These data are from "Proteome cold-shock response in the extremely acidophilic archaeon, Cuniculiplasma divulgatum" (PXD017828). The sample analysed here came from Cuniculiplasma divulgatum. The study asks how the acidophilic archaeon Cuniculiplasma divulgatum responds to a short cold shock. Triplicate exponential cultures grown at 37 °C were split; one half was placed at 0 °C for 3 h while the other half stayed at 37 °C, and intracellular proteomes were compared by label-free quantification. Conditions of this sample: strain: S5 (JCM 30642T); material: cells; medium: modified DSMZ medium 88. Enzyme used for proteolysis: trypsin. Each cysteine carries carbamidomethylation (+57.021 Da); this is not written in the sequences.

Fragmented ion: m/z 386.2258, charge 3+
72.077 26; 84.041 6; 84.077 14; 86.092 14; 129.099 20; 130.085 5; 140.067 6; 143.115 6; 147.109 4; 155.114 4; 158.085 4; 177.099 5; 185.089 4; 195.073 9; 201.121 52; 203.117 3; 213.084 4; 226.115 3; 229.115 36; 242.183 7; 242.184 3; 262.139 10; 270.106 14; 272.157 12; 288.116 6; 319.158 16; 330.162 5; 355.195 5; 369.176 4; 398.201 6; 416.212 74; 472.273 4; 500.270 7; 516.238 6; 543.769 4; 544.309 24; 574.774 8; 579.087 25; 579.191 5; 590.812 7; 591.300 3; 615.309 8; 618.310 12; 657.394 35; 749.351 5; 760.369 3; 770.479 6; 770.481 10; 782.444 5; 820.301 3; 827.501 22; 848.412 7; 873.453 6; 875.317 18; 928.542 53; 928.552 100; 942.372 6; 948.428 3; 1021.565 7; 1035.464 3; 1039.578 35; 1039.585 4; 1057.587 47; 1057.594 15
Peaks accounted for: 130.09 (y1-NH3) | 201.12 (a2) | 229.12 (b2) | 242.18 (int IK) | 262.14 (y2) | 270.11 (int PGD) | 288.12 (int ETG) | 319.16 (y3) | 330.16 (b3) | 369.18 (b4-H2O) | 398.20 (y4-H2O) | 416.21 (y4) | 472.27 (a5) | 500.27 (b5) | 544.31 (y5) | 657.39 (y6) | 770.48 (y7) | 827.50 (y8) | 928.54 (y9) | 1039.58 (y10-H2O) | 1057.59 (y10)
Peptide call: VETGIIKPGDK, 99%
Modified residues: none
Error: +4.9 ppm
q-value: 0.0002
Source protein: Elongation factor 1-alpha (tuf, A0A1N5VKZ6)
Organism: Cuniculiplasma divulgatum
Neutral mass: 1155.656 Da
Residues whose order the peaks leave open: D10-K11